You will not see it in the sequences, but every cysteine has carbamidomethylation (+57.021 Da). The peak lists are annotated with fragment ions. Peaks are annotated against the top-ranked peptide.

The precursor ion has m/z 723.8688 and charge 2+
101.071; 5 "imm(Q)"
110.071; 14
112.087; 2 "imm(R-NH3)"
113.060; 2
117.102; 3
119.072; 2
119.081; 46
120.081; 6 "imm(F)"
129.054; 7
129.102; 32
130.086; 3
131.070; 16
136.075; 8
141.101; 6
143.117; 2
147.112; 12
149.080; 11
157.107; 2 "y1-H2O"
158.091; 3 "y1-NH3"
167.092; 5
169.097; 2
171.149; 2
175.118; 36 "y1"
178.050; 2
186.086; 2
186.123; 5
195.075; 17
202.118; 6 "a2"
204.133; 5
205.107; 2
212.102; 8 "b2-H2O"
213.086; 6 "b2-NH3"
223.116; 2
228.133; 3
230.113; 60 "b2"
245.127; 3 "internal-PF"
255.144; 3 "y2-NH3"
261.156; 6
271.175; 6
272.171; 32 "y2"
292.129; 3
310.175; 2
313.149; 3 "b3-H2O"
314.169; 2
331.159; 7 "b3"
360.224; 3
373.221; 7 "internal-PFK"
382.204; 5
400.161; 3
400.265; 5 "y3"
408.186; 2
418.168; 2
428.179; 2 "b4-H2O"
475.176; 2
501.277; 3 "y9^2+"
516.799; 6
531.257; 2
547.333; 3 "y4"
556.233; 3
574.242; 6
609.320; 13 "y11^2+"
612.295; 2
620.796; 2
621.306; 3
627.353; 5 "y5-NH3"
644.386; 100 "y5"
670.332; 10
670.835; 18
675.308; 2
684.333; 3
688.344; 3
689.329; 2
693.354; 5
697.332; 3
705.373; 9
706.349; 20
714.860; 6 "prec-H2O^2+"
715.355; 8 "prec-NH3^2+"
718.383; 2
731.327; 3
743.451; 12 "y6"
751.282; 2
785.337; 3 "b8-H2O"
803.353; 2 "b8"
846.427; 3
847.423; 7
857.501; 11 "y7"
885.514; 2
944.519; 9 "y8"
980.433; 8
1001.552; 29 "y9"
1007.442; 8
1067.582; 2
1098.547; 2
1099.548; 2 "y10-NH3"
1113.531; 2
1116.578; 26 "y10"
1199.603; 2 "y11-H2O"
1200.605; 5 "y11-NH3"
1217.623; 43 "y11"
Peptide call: TQTN[+0.9840]GSNVPFKPR
Confidence: 99%
Alternatives: none in contention
Elemental formula: C62H99N19O21
Theoretical neutral mass: 1445.7263 Da
Explained intensity: 55%
Bonds covered: 11 of 12
Protein match: General transcription factor II-I (GTF2I, P78347)
Location: 705-717
Protein's organism: Homo sapiens

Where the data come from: Derived from Homo sapiens. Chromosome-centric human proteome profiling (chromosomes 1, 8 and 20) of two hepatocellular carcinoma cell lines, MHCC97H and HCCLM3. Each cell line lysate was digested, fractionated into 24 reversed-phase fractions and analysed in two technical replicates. Sample details: run type: fraction series; strain: MHCC97H; material: cells; health: hepatocellular carcinoma; method: Q Exactive, data-dependent LC-MS/MS. Tandem mass spectra were obtained by HCD.